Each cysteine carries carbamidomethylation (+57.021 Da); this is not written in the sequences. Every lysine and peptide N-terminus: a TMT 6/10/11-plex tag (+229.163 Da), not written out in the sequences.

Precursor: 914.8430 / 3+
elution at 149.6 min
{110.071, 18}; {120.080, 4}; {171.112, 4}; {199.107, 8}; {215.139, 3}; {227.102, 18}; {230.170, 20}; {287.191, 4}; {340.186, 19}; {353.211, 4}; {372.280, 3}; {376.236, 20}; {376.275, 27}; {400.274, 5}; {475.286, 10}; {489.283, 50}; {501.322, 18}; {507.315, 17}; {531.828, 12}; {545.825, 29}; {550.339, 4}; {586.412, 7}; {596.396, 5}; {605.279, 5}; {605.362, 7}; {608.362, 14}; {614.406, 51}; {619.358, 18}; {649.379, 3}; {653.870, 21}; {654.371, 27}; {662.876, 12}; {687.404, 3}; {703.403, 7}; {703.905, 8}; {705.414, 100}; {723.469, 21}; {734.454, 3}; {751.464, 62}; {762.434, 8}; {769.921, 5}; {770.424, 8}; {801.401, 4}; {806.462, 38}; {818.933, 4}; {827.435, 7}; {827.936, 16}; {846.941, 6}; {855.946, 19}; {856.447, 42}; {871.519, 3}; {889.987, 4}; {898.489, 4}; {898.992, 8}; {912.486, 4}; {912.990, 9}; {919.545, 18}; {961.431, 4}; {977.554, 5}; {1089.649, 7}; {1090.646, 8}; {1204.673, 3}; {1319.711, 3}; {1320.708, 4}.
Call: GITLHPELFSVDN[Deamidated]GLLTPTMK 0.99
Modifications: deamidation on N13 | Molecular formula: C119[13C]8H206N26[15N]2O36S | Error: -0.3 ppm | Cleavages seen: 19 of 20 | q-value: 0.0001 | Source protein: Long-chain-fatty-acid--CoA ligase (ACSL1, A0ABI7X0R7) | Residues: 681-701 | Protein's organism: Felis catus | Measured neutral mass: 2741.507 Da | Residues whose order the peaks leave open: P6-E7
Fragment annotation: 705.414 -> y4+, 751.464 -> b5+, 614.406 -> b4+, 489.283 -> b7++, 806.462 -> y5+, 545.825 -> b8++, 654.371 -> b10-H2O++ isotope, 376.275 -> y1+, 653.870 -> b10-H2O++, 723.469 -> a5+, 230.170 -> tag ion, 376.236 -> b5++, 855.946 -> b14++, 340.186 -> int PEL, 619.358 -> b9++, 227.102 -> int PE, 110.071 -> H immonium, 919.545 -> y6+, 501.322 -> b3+, 507.315 -> y2+, 608.362 -> y3+, 662.876 -> b10++, 199.107 -> int TP, 1090.646 -> b8+, 770.424 -> b12++ isotope, 703.905 -> b11-H2O++ isotope, 827.435 -> b13++, 1089.649 -> y8+, 703.403 -> b11-H2O++, 586.412 -> a4+, 846.941 -> b14-H2O++, 400.274 -> b2+, 977.554 -> b7+, 596.396 -> b4-H2O+, 769.921 -> b12++, 1320.708 -> y10+ isotope, 287.191 -> b1+, 353.211 -> y4++, 120.080 -> F immonium, 171.112 -> int GL, 912.486 -> b15++, 215.139 -> int IT, 687.404 -> y4-H2O+, 1319.711 -> y10+, 1204.673 -> y9+, 372.280 -> a2+

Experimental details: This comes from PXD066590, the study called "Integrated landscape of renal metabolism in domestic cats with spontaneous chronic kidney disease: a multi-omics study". Species sampled: Felis catus. Recorded for this sample: material: kidney cortex. Digest: trypsin. The instrument in this experiment was Orbitrap Fusion Lumos.